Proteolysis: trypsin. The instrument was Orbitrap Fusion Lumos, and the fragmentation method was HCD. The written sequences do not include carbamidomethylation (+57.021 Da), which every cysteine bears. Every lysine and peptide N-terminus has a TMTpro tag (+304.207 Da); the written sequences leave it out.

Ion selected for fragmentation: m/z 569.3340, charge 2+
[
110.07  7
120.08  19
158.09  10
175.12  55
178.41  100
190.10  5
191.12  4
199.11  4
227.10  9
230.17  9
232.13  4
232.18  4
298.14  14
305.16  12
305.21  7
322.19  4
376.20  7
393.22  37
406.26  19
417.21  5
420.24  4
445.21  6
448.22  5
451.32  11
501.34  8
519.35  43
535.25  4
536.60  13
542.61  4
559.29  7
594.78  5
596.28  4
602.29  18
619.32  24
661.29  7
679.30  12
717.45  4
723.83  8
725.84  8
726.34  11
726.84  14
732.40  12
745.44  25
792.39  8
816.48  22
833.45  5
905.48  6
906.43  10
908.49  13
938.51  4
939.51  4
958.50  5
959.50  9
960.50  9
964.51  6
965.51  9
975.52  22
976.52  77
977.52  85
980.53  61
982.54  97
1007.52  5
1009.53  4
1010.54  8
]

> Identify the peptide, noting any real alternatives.
TIPEAFR
Probability correct: 98%
Other contenders: none

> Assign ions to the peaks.
- imm F, 120.08
- y1-NH3, 158.09
- y1, 175.12
- int. PEA, 298.14
- y2-NH3, 305.16
- whole tag, 305.21
- y2, 322.19
- y3-NH3, 376.20
- y3, 393.22
- b1, 406.26
- int. PEAF, 445.21
- b2-H2O, 501.34
- b2, 519.35
- y5-NH3, 602.29
- y5, 619.32
- a4, 717.45
- y6, 732.40
- b4, 745.44
- b5, 816.48

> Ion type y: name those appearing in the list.
y1, y2, y3, y5 and y6.